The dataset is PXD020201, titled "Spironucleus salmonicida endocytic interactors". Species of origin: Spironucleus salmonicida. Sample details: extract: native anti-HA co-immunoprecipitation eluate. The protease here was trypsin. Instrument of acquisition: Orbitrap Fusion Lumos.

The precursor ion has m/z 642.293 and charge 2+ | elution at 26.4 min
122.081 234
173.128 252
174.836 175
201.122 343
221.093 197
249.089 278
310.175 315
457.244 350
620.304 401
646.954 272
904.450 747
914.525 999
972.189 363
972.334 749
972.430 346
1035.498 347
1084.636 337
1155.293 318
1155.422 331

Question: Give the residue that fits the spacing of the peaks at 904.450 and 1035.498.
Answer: A difference of 131.048 is observed; it matches methionine (M), residue mass 131.040.

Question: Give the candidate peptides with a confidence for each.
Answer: M(+15.99)TMGNIYFYK - 99%

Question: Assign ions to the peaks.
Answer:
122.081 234 ?
173.128 252 ?
174.836 175 ?
201.122 343 ?
221.093 197 a2
249.089 278 b2
310.175 315 y2
457.244 350 y3
620.304 401 y4
646.954 272 ?
904.450 747 y7
914.525 999 ?
972.189 363 ?
972.334 749 ?
972.430 346 ?
1035.498 347 y8
1084.636 337 ?
1155.293 318 ?
1155.422 331 ?

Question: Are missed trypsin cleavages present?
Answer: Missed sites: 0.

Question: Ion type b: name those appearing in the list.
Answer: b2.